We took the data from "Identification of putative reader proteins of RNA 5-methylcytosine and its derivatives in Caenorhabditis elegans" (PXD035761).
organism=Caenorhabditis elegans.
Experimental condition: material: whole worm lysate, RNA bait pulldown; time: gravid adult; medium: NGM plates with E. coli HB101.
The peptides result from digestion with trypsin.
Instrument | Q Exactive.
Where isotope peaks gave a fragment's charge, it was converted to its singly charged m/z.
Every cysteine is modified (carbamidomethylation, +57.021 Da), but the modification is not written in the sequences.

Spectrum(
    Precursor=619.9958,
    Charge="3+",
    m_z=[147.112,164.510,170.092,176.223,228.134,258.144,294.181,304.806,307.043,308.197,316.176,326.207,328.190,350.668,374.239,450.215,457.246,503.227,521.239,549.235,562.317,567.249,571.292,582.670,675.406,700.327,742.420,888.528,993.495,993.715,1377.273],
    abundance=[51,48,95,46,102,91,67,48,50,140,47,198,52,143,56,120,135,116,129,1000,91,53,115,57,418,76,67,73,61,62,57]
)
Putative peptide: [+26.0157]-ISVMGGEQAANVLSTVQK
Reliability: high
Modified residues: an acetaldehyde adduct on the N-terminus
Intensity explained: 37%
Bonds covered: 9 of 17
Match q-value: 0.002
Precursor neutral mass: 1856.966 Da
Order not shown by the fragments: I1-V3, Q8-A10, N11-V12, S14-T15, V16-Q17
Fragment matches: 675.406 (y6), 326.207 (b3), 308.197 (b3-H2O), 457.246 (b4), 571.292 (b6), 562.317 (y5), 258.144 (y2-NH3), 700.327 (b7), 888.528 (y8), 374.239 (y3), 147.112 (y1)